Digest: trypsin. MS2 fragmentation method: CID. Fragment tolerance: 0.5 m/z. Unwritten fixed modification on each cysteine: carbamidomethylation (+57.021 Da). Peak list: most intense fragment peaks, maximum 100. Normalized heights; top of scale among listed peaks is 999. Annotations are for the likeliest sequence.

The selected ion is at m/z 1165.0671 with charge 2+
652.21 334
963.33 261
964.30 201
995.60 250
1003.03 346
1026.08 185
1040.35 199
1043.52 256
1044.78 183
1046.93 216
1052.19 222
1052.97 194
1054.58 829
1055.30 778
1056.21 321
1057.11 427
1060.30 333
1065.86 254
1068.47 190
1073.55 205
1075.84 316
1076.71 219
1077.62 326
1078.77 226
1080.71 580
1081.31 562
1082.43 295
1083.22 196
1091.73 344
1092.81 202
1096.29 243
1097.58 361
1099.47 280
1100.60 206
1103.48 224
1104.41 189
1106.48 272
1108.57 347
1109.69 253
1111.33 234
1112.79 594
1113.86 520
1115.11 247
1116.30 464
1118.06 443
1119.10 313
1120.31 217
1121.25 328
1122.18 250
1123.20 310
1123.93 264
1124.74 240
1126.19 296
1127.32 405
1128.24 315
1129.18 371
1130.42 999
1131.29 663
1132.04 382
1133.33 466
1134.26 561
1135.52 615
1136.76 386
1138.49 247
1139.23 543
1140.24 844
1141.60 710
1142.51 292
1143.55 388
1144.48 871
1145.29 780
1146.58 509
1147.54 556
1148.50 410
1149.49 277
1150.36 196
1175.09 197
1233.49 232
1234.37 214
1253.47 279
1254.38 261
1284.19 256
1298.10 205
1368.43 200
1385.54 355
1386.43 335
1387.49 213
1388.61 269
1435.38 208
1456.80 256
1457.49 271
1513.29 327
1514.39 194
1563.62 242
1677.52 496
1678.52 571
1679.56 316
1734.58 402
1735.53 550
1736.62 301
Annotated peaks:
1678.52: y15 M+1
1677.52: y15
1734.58: y16
1108.57: y21 2+
652.21: b7
1060.30: y20 2+
1253.47: y11
1106.48: y10
1254.38: y11 M+1
995.60: y19 2+
1563.62: y14-NH3
1368.43: y12
Candidates, best first:
- IPEALAGPPN[Deamidated]DFGLFLSDDDPK [30%]
Measured neutral mass: 2328.120 Da